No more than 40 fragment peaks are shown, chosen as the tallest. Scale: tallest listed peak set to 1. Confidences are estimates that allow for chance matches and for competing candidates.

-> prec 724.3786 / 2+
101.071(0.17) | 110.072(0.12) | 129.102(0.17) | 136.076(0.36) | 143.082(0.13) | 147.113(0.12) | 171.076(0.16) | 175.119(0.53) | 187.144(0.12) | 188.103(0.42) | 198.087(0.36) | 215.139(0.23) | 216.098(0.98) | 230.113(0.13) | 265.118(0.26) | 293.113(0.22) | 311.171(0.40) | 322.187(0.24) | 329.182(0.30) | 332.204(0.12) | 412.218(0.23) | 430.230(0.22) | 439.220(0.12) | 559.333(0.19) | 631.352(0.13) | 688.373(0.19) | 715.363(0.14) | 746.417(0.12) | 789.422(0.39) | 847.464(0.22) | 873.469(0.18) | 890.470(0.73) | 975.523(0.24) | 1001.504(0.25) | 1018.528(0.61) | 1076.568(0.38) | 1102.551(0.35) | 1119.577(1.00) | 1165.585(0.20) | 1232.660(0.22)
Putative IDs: {"NTLTQTTENLR[Deamidated]R": "99%"}
PTMs: citrullination on R11
Calculated mass: 1446.7427 Da
Precursor mass error: -0.0 ppm
Cleavages seen: 9 of 11
Measured neutral mass: 1446.743 Da
Order not shown by the fragments: N1-T2, N9-L10
Identified fragments: immonium Q = 101.071; y1 = 175.119; int TL-CO = 187.144; a2 = 188.103; b2-H2O = 198.087; int TL = 215.139; b2 = 216.098; int TQ = 230.113; b3-H2O = 311.171; b3 = 329.182; y2 = 332.204; b4-H2O = 412.218; b4 = 430.230; y4 = 559.333; y5 = 688.373; y6 = 789.422; y7 = 890.470; y8-NH3 = 1001.504; y8 = 1018.528; y9-NH3 = 1102.551; y9 = 1119.577; y10 = 1232.660

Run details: Taxonomy: Homo sapiens. Sample conditions: material: saliva; clinical group: healthy; fraction: 7. Digest: trypsin. Ions fragmented via HCD.